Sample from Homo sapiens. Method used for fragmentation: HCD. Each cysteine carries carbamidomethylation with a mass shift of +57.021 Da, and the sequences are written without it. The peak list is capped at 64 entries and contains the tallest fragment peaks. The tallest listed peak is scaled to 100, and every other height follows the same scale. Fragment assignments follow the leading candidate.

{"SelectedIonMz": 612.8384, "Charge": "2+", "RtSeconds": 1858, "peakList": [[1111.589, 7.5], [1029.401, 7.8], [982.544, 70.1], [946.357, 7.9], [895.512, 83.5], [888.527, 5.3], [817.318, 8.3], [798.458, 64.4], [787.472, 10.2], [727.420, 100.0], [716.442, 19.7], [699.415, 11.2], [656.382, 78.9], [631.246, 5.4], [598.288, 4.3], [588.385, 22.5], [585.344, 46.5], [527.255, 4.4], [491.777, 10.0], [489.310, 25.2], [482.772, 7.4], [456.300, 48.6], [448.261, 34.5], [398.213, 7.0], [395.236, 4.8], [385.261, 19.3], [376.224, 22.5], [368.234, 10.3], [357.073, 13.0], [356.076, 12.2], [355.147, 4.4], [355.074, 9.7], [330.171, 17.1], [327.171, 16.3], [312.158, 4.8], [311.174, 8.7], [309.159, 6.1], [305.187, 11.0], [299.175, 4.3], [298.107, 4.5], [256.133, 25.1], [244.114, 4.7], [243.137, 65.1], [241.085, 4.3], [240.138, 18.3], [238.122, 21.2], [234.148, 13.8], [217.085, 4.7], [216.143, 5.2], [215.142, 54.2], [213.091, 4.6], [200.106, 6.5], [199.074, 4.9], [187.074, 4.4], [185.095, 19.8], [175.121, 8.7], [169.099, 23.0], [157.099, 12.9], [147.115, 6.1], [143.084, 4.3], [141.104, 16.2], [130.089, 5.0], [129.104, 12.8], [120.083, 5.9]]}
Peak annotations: 141.104 [internal PA-CO]; 143.084 [internal AA]; 157.099 [internal SP-CO]; 169.099 [internal PA]; 175.121 [y1]; 185.095 [internal SP]; 199.074 [internal ES-H2O]; 215.142 [a2]; 217.085 [internal ES]; 238.122 [internal SPA-H2O]; 240.138 [internal PAA]; 243.137 [b2]; 256.133 [internal SPA]; 311.174 [internal PAAA]; 312.158 [b3-H2O]; 327.171 [internal SPAA]; 330.171 [b3]; 368.234 [y3-NH3]; 385.261 [y3]; 448.261 [y9²⁺]; 456.300 [y4]; 482.772 [y10-H2O²⁺]; 491.777 [y10²⁺]; 585.344 [y5]; 656.382 [y6]; 727.420 [y7]; 798.458 [y8]; 895.512 [y9]; 982.544 [y10]; 1111.589 [y11]
Putative IDs:
1. LESPAAAEAPLR	0.99
Molecular formula: C53H89N15O18; Theoretical neutral mass: 1223.6510 Da; Mass error: +9.2 ppm; Matched intensity: 75%; Backbone bonds with an ion: 10 of 11; Protein match: Ubiquitin carboxyl-terminal hydrolase MINDY-2 (MINDY2, Q8NBR6); Measured neutral mass: 1223.662 Da